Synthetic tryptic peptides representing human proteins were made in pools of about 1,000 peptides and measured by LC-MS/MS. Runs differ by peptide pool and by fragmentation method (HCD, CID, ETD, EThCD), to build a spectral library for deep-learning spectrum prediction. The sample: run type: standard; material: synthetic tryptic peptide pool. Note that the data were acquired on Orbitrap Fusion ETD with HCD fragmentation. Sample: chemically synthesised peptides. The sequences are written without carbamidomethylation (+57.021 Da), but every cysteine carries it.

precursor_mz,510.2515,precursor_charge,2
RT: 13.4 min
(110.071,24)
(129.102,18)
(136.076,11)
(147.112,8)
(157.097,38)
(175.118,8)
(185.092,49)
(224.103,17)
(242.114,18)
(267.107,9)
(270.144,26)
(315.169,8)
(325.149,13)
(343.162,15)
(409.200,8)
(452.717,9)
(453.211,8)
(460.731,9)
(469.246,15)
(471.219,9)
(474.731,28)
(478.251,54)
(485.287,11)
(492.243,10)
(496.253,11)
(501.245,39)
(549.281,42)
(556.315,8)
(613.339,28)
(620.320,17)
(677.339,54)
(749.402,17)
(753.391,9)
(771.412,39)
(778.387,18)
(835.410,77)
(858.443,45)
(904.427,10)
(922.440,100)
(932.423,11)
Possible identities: {"PSGTGAGIM[Oxidation]GR": 0.99}
Mods: oxidation on M9
Chemical formula: C40H70N14O15S
Theoretical neutral mass: 1018.4866 Da
Precursor mass error: +1.8 ppm
Intensity explained: 78%
Bond coverage: 7 of 10
Observed mass: 1018.488 Da
Cleavage: one end was not made by the enzyme
Residues the ladder does not order: G7-G10
Assigned peaks:
175.118: y1
549.281: y5
620.320: y6
677.339: y7
778.387: y8
835.410: y9
922.440: y10
185.092: b2
242.114: b3
343.162: b4
471.219: b6
485.287: y5-CH4SO
556.315: y6-CH4SO
613.339: y7-CH4SO
771.412: y9-CH4SO
409.200: y9-H2O(2+)
858.443: y10-CH4SO
904.427: y10-H2O
452.717: y10-H2O(2+)
224.103: b3-H2O
325.149: b4-H2O
453.211: b6-H2O
157.097: a2
315.169: a4
478.251: p-CH4SO(2+)
501.245: p-H2O(2+)